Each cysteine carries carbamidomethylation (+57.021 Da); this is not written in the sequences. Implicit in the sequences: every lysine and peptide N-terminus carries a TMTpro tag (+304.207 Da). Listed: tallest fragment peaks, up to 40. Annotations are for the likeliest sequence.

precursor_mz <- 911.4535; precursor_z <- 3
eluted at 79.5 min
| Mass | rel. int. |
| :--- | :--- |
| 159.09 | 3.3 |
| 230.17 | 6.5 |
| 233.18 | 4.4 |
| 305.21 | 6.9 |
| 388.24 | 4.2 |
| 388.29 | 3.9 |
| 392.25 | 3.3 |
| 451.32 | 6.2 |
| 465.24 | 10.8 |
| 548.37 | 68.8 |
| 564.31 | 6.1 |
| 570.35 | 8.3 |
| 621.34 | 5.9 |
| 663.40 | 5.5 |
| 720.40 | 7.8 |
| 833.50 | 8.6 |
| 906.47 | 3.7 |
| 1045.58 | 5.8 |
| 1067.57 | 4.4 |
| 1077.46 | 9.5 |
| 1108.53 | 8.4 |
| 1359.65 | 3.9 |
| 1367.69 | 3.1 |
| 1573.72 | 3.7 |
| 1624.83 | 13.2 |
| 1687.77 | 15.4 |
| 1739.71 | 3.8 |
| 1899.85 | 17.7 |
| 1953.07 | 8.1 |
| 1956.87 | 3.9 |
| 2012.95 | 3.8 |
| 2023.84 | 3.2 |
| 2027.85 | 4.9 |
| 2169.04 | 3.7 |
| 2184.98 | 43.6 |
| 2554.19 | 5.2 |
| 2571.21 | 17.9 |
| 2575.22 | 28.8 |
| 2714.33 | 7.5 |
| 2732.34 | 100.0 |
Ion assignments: no assignments
Peptide: none found

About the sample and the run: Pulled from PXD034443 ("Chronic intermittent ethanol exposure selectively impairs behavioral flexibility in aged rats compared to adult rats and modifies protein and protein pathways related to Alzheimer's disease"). This sample is of Rattus norvegicus origin. The sample: material: hippocampus; time: aged (70 weeks old at start); tmt mix: ethanol gavage and water gavage rats; fraction: 19. Proteins were subjected to digestion with trypsin. Spectra were acquired on Q Exactive HF.